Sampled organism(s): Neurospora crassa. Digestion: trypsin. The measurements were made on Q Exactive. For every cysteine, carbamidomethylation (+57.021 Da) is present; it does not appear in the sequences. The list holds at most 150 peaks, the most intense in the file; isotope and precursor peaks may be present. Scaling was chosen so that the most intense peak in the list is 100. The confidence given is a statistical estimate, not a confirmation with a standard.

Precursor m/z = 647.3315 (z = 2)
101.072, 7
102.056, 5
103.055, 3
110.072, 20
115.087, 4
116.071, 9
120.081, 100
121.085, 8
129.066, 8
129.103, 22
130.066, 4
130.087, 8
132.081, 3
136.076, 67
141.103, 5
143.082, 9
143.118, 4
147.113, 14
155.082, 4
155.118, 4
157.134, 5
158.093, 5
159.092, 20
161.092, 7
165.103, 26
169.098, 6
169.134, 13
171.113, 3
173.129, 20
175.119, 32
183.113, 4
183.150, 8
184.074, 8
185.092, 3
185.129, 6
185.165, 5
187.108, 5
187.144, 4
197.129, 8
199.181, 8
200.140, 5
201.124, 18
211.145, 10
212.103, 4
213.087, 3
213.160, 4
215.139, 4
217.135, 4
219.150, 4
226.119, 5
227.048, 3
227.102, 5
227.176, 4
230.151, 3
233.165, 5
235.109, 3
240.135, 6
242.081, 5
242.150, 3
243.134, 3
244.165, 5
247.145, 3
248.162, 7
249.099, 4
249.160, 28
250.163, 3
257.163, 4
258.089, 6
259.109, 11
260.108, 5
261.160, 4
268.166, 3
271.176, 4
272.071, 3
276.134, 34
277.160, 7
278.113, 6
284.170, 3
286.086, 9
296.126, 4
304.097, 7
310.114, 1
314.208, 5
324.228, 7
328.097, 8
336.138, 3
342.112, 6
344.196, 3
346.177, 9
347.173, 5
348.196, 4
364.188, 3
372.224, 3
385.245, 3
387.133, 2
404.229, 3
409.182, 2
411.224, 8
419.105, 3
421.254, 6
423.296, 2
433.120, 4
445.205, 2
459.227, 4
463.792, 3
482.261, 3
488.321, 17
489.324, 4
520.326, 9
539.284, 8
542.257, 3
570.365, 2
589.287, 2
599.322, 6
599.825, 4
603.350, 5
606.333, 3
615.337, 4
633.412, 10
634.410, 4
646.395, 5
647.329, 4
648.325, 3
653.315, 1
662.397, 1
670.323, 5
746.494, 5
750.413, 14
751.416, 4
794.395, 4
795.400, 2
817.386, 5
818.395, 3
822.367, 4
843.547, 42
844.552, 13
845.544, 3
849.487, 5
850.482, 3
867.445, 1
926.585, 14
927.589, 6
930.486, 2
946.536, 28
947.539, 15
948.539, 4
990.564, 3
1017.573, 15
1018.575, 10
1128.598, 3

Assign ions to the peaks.
imm(F) 120.081 | imm(F) isotope 121.085 | y1-H2O 129.103 | y1-NH3 130.087 | imm(Y) 136.076 | y1 147.113 | y2-H2O 230.151 | y2 248.162 | a2 249.160 | a2 isotope 250.163 | internal-MGA 260.108 | internal-FMG 336.138 | b3-H2O 346.177 | b3 364.188 | y3 411.224 | y4 482.261 | y5 539.284 | b5-H2O 606.333 | prec++ 647.329 | y6 670.323 | b7-H2O 794.395 | b7-H2O isotope 795.400 | y7 817.386 | y7 isotope 818.395 | y8 930.486

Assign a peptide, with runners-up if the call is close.
1. LYSIFMGAYTK (98%)

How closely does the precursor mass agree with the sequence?
Taking 647.3310 as the calculated m/z, the error equals +0.7 ppm.

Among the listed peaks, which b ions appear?
b3.

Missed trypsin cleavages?
There are none.

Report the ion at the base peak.
Peak m/z 120.081 -> imm(F): the immonium ion of phenylalanine.